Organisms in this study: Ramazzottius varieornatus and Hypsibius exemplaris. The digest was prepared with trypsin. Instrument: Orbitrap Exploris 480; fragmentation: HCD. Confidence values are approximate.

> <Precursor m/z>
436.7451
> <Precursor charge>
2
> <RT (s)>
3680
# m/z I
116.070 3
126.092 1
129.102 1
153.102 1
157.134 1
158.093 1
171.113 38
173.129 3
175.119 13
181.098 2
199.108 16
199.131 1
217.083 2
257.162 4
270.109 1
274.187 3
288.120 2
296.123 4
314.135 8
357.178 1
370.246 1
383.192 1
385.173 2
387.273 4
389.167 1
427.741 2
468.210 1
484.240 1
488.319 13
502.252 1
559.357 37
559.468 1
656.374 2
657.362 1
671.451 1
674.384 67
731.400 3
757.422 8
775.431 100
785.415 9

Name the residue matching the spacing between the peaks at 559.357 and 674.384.
Spacing 115.027 -> aspartate (D), residue mass 115.027.

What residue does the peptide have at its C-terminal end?
That is arginine (R).

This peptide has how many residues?
Residues: 8.

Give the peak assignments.
175.119 is y1 +R; 274.187 is y2 +V; 387.273 is y3 +L; 488.319 is y4 +T; 559.357 is y5 +A; 674.384 is y6 +D; 775.431 is y7 +T; 199.108 is b2 +PT; 314.135 is b3 +D; 385.173 is b4 +A; 158.093 is y1-NH3; 257.162 is y2-NH3; 370.246 is y3-NH3; 656.374 is y6-H2O; 657.362 is y6-NH3; 757.422 is y7-H2O; 181.098 is b2-H2O; 296.123 is b3-H2O; 468.210 is b5-H2O; 171.113 is a2; 357.178 is a4; 427.741 is precursor-H2O^2+; 217.083 is internal TD; 270.109 is internal TDA-H2O; 288.120 is internal TDA; 389.167 is internal TDAT

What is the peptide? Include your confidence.
PTDATLVR 99%

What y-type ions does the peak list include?
y1, y2, y3, y4, y5, y6 and y7.

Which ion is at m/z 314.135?
The m/z 314.135 peak is b3, meaning the first 3 residues (PTD), charge 1+.